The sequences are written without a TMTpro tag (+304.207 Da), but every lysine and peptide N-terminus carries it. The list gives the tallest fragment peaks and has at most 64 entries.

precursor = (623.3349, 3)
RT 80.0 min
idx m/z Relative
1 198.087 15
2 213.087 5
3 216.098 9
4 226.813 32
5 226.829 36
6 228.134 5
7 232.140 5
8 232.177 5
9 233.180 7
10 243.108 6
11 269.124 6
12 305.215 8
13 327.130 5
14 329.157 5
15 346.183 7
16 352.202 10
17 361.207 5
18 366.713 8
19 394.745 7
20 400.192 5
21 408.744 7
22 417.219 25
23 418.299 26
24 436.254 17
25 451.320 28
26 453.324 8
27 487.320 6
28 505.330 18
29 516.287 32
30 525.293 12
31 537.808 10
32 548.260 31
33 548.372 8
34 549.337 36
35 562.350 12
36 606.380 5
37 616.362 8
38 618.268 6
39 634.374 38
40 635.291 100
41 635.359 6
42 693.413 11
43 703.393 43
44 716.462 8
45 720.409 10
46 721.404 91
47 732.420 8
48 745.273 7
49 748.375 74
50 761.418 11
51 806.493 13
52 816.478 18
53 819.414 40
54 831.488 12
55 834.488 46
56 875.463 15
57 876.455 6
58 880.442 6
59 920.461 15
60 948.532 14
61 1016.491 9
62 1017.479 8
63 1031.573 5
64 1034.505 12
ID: LSESINTALSMANGR
Confidence: medium
Competing matches: LSESINTAISMANGR - very low
The sequence fits with Ile and with Leu.
Peak identities for the first candidate: 198.087: internal NT-18; 216.098: internal NT; 228.134: internal IN; 232.140: y2; 243.108: internal ANG; 305.215: intact tag; 329.157: y3-17; 346.183: y3; 400.192: y4-17; 417.219: y4; 418.299: b1; 487.320: b2-18; 505.330: b2; 548.260: y5; 606.380: a3; 616.362: b3-18; 618.268: y6-17; 634.374: b3; 635.291: y6; 693.413: a4; 703.393: b4-18; 721.404: b4; 748.375: y7; 806.493: a5; 816.478: b5-18; 819.414: y8; 834.488: b5; 920.461: y9; 948.532: b6; 1016.491: y10-18; 1017.479: y10-17; 1031.573: b7-18; 1034.505: y10

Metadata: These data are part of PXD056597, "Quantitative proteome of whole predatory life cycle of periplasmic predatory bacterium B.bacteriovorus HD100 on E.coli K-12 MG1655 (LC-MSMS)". The biological source of the sample is Bdellovibrio bacteriovorus HD100. Recorded for this sample: strain: HD100 and K-12 MG1655; material: cell pellet; genotype: wild type; medium: Ca/HEPES buffer. Digestion: trypsin. The data come from Orbitrap Fusion Lumos.